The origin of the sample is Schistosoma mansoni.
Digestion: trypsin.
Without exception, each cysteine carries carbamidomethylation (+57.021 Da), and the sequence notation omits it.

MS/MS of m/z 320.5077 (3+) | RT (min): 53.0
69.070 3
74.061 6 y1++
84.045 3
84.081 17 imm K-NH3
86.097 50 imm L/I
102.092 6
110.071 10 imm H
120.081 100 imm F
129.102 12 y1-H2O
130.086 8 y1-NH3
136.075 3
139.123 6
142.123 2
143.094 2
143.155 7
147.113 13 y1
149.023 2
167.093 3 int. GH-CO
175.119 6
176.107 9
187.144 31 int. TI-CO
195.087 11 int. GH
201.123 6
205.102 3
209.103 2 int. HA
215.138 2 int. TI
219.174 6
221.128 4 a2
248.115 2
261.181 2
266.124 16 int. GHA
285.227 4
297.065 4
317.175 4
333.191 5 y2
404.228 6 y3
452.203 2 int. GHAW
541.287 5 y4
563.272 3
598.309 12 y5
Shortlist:
- FTIGHAWK (prob. 99%)
Modified residues: none; Chemical formula: C47H66N12O10; Precursor error: -1.3 ppm; Bond coverage: 5 of 7; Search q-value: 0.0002; Protein's organism: Schistosoma mansoni; Residues whose order the peaks leave open: F1-I3